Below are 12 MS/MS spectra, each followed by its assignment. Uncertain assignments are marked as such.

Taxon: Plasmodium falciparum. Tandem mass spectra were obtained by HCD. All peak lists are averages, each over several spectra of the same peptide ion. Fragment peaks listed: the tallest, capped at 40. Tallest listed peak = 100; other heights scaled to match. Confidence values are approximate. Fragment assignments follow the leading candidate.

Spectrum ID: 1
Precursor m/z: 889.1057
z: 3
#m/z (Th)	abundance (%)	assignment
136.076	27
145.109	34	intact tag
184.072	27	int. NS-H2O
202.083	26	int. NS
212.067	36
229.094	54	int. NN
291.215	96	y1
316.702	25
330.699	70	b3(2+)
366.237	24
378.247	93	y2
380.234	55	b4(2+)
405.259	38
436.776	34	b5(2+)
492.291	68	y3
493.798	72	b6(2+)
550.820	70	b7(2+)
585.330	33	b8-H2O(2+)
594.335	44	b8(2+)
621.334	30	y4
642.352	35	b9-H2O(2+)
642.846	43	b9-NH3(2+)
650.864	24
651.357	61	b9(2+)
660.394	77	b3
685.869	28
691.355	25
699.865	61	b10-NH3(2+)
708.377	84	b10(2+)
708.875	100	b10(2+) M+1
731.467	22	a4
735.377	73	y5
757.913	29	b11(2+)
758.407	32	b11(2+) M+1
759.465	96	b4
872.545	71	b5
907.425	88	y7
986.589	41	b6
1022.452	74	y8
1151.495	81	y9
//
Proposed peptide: (itraq4)-K(itraq4)NEVLNNSNNVEDGDNENSK(itraq4)
Posterior probability: 99%
Chemical formula: C99[13C]9H177N32[15N]3O43
Theoretical neutral mass: 2664.2952 Da
Bond coverage: 16 of 19
Source protein: P-type sodium-transporting ATPase4 (ATP4, A0A143ZZK9)
Organism: Plasmodium falciparum

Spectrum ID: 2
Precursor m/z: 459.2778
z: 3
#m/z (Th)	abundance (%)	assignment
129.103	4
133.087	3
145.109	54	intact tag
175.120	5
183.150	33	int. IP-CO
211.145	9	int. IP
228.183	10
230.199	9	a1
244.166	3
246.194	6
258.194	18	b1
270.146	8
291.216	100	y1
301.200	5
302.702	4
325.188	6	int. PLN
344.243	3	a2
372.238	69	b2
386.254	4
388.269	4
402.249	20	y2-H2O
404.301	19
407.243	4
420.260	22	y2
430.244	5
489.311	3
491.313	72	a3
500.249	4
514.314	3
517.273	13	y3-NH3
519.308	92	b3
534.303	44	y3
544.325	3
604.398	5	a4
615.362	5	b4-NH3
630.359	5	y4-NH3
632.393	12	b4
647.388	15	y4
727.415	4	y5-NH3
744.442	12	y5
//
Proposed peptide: (itraq4)-INFIPLNEK(itraq4)
Posterior probability: 99%
Chemical formula: C59[13C]6H106N14[15N]2O16
Theoretical neutral mass: 1374.8115 Da
Bond coverage: 8 of 8

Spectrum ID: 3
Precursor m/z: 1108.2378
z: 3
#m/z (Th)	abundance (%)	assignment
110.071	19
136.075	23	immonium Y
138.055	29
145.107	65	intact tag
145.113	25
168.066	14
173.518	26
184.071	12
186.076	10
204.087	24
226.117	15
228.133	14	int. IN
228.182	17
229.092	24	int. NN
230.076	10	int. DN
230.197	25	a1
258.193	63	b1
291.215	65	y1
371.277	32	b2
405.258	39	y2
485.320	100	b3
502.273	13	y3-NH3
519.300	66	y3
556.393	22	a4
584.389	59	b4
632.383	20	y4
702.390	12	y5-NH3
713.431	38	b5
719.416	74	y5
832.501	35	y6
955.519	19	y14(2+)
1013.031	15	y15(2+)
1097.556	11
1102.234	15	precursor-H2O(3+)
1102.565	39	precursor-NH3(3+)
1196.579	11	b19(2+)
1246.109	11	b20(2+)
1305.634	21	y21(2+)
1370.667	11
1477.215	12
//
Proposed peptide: (itraq4)-LINVEGGNNQDDNK(itraq4)YNSNNVISINNK(itraq4)
Posterior probability: 99%
Chemical formula: C131[13C]9H228N41[15N]3O49
Theoretical neutral mass: 3321.6915 Da
Bond coverage: 14 of 25
Source protein: Probable inorganic pyrophosphatase (MAL3P6.3, O77392)
Organism: Plasmodium falciparum

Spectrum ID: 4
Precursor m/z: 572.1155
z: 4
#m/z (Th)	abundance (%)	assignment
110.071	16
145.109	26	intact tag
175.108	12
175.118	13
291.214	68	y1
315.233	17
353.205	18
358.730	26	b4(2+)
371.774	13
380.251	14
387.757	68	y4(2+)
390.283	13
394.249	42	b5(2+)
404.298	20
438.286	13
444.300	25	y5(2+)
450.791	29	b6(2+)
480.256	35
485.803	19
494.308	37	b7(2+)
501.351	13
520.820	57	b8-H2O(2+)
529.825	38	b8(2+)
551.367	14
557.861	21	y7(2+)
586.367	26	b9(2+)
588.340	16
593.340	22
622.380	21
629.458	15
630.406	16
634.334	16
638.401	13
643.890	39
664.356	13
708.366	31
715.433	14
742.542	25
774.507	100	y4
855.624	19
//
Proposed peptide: (itraq4)-LDK(itraq4)AAISALNILPNK(itraq4)K(itraq4)
Posterior probability: 99%
Chemical formula: C93[13C]12H185N25[15N]4O26
Theoretical neutral mass: 2284.4330 Da
Bond coverage: 9 of 15

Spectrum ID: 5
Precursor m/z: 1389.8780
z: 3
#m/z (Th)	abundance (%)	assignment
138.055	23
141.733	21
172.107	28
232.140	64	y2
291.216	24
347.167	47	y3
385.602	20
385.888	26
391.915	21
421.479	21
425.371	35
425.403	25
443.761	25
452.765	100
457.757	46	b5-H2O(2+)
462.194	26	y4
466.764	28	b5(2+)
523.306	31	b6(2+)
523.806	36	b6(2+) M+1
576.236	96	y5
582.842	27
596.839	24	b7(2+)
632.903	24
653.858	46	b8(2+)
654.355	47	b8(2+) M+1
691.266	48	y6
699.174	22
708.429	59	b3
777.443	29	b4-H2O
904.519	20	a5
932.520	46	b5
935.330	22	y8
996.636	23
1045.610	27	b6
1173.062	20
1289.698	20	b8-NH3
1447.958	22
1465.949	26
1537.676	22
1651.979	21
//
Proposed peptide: (itraq4)-K(itraq4)YQSHLFNNNNEEDDYDDEDDNDDEDDNDDGR
Posterior probability: 90%
Chemical formula: C161[13C]6H235N47[15N]2O77
Theoretical neutral mass: 4166.6121 Da
Bond coverage: 11 of 31

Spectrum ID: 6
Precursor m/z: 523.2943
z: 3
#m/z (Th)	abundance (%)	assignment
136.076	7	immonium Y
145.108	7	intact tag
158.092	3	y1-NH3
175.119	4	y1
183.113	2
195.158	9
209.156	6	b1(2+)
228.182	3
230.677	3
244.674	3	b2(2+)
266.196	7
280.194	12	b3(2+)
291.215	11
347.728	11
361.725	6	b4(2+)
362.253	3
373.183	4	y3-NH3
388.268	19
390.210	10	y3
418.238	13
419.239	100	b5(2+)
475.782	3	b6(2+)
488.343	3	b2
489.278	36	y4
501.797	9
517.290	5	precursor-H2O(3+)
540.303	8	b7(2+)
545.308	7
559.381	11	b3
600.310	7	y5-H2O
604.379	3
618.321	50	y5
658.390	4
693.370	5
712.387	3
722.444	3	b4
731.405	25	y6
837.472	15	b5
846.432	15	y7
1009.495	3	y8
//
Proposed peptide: (itraq4)-K(itraq4)AAYDIEVNTR
Posterior probability: 99%
Chemical formula: C63[13C]6H114N18[15N]2O21
Theoretical neutral mass: 1566.8609 Da
Bond coverage: 9 of 10

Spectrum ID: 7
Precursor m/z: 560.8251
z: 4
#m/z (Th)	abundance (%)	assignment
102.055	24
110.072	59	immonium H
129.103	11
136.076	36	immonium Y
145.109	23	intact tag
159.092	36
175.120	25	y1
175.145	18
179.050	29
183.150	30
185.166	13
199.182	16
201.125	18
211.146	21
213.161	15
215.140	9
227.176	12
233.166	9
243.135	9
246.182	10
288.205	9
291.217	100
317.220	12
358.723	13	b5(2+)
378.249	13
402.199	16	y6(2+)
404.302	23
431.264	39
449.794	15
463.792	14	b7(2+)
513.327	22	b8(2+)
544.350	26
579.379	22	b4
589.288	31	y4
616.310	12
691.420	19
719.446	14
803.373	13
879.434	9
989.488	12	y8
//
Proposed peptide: (itraq4)-HVVVHPIVLLSVVDHYNR
Posterior probability: 90%
Chemical formula: C101[13C]3H166N29[15N]O25
Theoretical neutral mass: 2239.2711 Da
Bond coverage: 8 of 17

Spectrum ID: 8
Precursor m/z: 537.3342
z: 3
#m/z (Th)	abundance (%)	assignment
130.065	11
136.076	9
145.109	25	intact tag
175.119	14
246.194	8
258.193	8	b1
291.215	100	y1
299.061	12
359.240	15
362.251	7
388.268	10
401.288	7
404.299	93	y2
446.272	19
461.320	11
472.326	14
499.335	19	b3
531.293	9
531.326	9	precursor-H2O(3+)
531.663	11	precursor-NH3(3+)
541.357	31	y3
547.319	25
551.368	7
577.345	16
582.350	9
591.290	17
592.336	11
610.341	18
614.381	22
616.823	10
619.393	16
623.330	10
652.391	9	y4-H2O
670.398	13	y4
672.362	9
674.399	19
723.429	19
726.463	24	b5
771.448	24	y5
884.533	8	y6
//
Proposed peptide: (itraq4)-LLQNILTEHIK(itraq4)
Posterior probability: 99%
Chemical formula: C68[13C]6H128N18[15N]2O19
Theoretical neutral mass: 1608.9807 Da
Bond coverage: 8 of 10

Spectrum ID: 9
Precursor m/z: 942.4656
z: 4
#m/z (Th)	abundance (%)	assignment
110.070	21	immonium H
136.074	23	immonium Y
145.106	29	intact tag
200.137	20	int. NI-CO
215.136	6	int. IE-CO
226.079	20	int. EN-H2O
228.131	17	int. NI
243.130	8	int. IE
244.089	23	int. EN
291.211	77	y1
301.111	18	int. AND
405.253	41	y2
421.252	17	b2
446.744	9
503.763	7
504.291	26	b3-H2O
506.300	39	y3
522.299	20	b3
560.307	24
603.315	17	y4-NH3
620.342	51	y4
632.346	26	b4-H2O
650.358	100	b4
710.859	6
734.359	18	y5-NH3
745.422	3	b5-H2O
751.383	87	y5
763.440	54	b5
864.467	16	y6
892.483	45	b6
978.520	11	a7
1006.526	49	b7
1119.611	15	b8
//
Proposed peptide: (itraq4)-IYTQIENIANDIVFC(cam)HNDLQENNIMNTNK(itraq4)
Posterior probability: 99%
Chemical formula: C156[13C]6H256N44[15N]2O53S2
Theoretical neutral mass: 3765.8334 Da
Bond coverage: 13 of 28

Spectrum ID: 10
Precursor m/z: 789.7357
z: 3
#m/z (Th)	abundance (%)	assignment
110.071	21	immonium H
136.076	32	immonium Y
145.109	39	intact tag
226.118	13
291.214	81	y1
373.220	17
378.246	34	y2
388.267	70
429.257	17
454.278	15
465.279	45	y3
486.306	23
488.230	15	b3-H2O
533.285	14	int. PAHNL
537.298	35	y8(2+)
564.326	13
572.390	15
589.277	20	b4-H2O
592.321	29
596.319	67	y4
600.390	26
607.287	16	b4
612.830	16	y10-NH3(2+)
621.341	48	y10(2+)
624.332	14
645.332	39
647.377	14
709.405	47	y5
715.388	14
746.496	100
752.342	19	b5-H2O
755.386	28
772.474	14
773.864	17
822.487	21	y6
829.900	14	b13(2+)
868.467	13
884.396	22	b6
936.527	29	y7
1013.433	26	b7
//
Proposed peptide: (itraq4)-METTYNELPAHNLLMSSK(itraq4)
Posterior probability: 99%
Chemical formula: C97[13C]6H167N25[15N]2O32S2
Theoretical neutral mass: 2366.1854 Da
Bond coverage: 12 of 17
Source protein: Subtilisin propeptide-like protein (PF3D7_0507400, C0H4D0)
Organism: Plasmodium falciparum

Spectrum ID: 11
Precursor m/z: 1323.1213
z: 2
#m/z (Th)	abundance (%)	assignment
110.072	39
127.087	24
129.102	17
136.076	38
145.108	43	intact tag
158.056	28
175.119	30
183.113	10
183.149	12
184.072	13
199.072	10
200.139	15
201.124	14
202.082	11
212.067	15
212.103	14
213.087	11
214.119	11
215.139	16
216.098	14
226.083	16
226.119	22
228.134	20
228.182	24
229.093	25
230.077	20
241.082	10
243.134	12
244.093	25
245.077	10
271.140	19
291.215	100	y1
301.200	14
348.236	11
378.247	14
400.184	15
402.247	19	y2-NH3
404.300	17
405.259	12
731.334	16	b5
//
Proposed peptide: (itraq4)-IENDDPLM(ox)PFM(ox)QDFEDIQK(itraq4)
Posterior probability: 60%

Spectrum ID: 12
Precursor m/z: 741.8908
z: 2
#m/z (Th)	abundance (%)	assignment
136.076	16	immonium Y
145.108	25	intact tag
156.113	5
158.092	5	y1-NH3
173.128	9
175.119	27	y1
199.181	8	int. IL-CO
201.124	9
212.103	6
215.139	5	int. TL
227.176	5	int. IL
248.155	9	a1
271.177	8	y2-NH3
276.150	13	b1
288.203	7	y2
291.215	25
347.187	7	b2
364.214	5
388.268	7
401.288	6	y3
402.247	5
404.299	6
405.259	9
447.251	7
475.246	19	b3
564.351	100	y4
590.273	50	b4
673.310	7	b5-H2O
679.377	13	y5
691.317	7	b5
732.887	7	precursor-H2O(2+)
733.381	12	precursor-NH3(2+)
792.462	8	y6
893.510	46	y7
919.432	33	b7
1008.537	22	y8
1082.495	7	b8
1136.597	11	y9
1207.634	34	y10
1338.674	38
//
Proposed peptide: (itraq4)-MAQDTLDYILR
Posterior probability: 99%
Chemical formula: C62[13C]3H107N16[15N]O20S
Theoretical neutral mass: 1481.7670 Da
Bond coverage: 10 of 10